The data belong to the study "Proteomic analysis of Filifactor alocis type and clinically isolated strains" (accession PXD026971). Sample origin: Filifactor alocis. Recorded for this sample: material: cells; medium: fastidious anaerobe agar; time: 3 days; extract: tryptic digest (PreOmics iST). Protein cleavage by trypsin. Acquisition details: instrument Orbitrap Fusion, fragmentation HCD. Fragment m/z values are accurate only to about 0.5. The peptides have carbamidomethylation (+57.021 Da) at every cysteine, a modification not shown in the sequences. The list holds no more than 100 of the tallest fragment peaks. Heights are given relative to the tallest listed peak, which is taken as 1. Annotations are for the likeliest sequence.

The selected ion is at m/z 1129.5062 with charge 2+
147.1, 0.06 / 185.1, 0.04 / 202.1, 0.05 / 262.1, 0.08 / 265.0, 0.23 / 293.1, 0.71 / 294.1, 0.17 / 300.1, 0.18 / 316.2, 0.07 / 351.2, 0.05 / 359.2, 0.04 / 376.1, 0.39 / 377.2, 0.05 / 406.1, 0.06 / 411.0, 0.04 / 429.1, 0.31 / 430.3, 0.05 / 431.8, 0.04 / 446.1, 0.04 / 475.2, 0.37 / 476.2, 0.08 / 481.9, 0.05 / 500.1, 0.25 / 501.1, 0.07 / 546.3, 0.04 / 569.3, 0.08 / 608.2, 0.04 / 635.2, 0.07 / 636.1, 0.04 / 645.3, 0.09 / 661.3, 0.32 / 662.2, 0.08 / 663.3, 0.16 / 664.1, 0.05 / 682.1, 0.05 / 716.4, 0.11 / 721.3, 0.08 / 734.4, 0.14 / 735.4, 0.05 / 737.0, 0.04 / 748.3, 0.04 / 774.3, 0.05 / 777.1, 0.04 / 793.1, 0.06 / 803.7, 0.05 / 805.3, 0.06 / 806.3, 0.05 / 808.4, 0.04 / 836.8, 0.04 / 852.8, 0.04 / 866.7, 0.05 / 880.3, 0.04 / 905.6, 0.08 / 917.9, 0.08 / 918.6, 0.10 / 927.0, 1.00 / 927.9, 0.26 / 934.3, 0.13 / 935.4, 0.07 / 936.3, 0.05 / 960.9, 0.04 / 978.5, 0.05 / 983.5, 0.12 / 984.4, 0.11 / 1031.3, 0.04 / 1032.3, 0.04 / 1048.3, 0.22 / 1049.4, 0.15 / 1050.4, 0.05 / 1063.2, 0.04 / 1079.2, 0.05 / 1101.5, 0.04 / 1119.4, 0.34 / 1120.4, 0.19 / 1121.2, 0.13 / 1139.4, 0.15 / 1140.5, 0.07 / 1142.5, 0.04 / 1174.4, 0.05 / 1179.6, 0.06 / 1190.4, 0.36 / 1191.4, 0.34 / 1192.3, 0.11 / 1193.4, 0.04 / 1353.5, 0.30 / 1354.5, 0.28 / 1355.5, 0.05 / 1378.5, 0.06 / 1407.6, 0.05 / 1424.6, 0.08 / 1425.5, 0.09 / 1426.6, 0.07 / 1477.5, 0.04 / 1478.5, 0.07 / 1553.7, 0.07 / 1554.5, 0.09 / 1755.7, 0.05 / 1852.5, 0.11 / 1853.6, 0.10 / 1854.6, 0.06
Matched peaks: 147.1 -> y1; 262.1 -> y2; 265.0 -> a2; 293.1 -> b2; 376.1 -> y3; 377.2 -> y3+i; 406.1 -> b3; 475.2 -> y4; 476.2 -> y4+i; 661.3 -> y5; 662.2 -> y5+i; 774.3 -> y6; 917.9 -> y16-18^2; 927.0 -> y16^2; 934.3 -> y7; 935.4 -> y7+i; 983.5 -> y17^2; 1048.3 -> y8; 1049.4 -> y8+i; 1101.5 -> y9-18; 1119.4 -> y9; 1139.4 -> b10; 1140.5 -> b10+i; 1190.4 -> y10; 1191.4 -> y10+i; 1353.5 -> y11; 1354.5 -> y11+i; 1407.6 -> y12-17; 1424.6 -> y12; 1553.7 -> y13; 1554.5 -> y13+i
Putative peptide: YEIPSDEAYAANCIWVNDK
Est. probability: 0.99
Not ruled out: none in contention
Calculated monoisotopic mass: 2256.9997 Da
Mass error: -0.8 ppm
Bond coverage: 15 of 18
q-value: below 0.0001
Protein: Amidinotransferase (HMPREF0389_01354, D6GTB6)
Residues: 195-213
Protein's organism: Filifactor alocis